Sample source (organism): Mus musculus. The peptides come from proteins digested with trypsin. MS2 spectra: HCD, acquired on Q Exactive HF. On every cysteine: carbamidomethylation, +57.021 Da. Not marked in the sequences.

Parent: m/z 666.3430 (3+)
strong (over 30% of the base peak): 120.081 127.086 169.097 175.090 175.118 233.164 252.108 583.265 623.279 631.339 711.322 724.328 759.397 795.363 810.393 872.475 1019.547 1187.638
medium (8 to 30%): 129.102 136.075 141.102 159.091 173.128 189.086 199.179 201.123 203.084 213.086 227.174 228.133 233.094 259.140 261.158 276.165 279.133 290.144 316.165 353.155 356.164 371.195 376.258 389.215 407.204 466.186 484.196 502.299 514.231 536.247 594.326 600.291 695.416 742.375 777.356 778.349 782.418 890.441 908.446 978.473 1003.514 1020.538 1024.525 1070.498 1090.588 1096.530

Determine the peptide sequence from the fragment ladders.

Since the precursor at m/z 666.3430 has charge 3+, its neutral mass is 1996.007 Da.

For the y series, read from the C-terminus and start from water plus a proton (19.018):
y1 175.118: +156.100 = R
y2 290.144: +115.026 = D
y3 389.215: +99.071 = V
y4 502.299: +113.084 = L/I
y5 631.339: +129.040 = E
y6 759.397: +128.058 = Q
y7 872.475: +113.078 = L/I
y8 1019.547: +147.072 = F
y9 1090.588: +71.041 = A
y10 1187.638: +97.050 = P
Step from the last y ion to MH+: 809.38 = a gap that this step does not resolve

b ions, from the N-terminus, starting at a proton (1.007):
b2 252.108: +251.101 = tentatively H + N, order unknown
b3 353.155: +101.047 = T
b4 484.196: +131.041 = M
b5 583.265: +99.069 = V
b6 711.322: +128.057 = Q
b7 810.393: +99.071 = V
b9 978.473: +168.080 = tentatively A + P, order unknown

The steps fix (251.101 Da)TMVQVPAFLQELVDR, where a mass stands for residues that they leave open. L stands for leucine or isoleucine, which have the same mass.

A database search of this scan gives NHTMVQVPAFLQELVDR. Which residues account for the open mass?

Gap 251.101 -> NH (251.102)
Calculated mass 1996.020 Da; observed 1996.007 Da.

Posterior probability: 0.99
Peak identities:
mz,ion
175.118,y1 +R
290.144,y2 +D
389.215,y3 +V
502.299,y4 +L
631.339,y5 +E
759.397,y6 +Q
872.475,y7 +L
1019.547,y8 +F
1090.588,y9 +A
1187.638,y10 +P
594.326,y10^2+
252.108,b2 +NH
353.155,b3 +T
484.196,b4 +M
583.265,b5 +V
711.322,b6 +Q
356.164,b6^2+
810.393,b7 +V
978.473,b9 +PA
742.375,y6-NH3
371.195,y6-H2O^2+
466.186,b4-H2O
141.102,internal PA-CO
169.097,internal PA
228.133,internal VQ
233.094,internal TM
233.164,internal FL-CO
261.158,internal FL
316.165,internal PAF
120.081,imm F